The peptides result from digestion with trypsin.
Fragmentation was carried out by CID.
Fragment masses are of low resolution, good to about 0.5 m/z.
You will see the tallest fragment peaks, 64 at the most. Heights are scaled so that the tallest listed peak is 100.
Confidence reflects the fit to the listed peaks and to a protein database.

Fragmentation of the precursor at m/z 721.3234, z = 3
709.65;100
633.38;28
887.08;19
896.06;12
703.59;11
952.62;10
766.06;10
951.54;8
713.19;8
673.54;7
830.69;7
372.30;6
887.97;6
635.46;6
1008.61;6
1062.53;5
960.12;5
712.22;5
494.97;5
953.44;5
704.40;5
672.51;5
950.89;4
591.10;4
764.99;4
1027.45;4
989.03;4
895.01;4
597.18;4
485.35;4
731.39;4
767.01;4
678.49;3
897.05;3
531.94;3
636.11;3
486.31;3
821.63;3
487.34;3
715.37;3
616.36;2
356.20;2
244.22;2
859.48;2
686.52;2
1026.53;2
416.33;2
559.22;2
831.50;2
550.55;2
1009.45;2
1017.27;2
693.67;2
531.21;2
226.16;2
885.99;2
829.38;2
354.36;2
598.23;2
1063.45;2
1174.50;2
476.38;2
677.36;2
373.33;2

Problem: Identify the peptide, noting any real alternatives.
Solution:
- EEDEEGKVEEEKDEDKPK - almost certain, 99%

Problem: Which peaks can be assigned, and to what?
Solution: b(3)-H2O (356.20), y(3) (372.30), y(3) M+1 (373.33), y(5) (616.36), y(11)++ (673.54), y(6) (731.39), y(13)++ (766.06), y(14)++ (830.69), y(7) (859.48), b(15)-H2O++ (887.08), y(15)++ (895.01), b(15)++ (896.06), y(16)++ (952.62), b(16)++ (960.12), b(9)-H2O (1027.45), b(10) (1174.50)

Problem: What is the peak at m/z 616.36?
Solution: That peak, m/z 616.36, is y(5): the last 5 residues (EDKPK), charge 1+.

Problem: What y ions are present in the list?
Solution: y3, y5, y6, y7, y11, y13, y14, y15 and y16.